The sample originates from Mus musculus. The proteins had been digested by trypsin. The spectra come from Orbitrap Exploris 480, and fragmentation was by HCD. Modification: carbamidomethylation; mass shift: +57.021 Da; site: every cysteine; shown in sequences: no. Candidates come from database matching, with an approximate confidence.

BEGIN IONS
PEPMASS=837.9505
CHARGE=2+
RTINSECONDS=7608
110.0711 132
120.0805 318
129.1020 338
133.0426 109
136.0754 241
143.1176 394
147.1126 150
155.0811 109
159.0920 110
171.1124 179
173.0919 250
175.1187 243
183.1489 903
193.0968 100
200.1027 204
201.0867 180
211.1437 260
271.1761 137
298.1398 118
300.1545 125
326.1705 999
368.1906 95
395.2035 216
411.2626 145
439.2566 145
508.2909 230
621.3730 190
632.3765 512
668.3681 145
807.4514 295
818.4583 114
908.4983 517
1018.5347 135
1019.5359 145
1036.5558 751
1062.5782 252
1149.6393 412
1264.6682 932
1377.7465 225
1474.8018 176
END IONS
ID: AEPIDIQTWILGYR, 90%
Calculated mass: 1673.8777 Da
Share of listed intensity explained: 72%
Bond coverage: 11 of 13
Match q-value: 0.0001
Observed mass: 1673.886 Da
Order not fixed by the main ion series: A1-E2, G12-Y13
Assignments: 136.0754 is immonium Y, 143.1176 is internal LG-CO, 159.0920 is immonium W, 171.1124 is internal LG, 173.0919 is a2, 175.1187 is y1, 183.1489 is internal PI-CO, 201.0867 is b2, 211.1437 is internal PI, 298.1398 is b3, 326.1705 is internal PID, 395.2035 is y3, 439.2566 is internal PIDI, 508.2909 is y4, 621.3730 is y5, 807.4514 is y6, 908.4983 is y7, 1019.5359 is y8-NH3, 1036.5558 is y8, 1149.6393 is y9, 1264.6682 is y10, 1377.7465 is y11, 1474.8018 is y12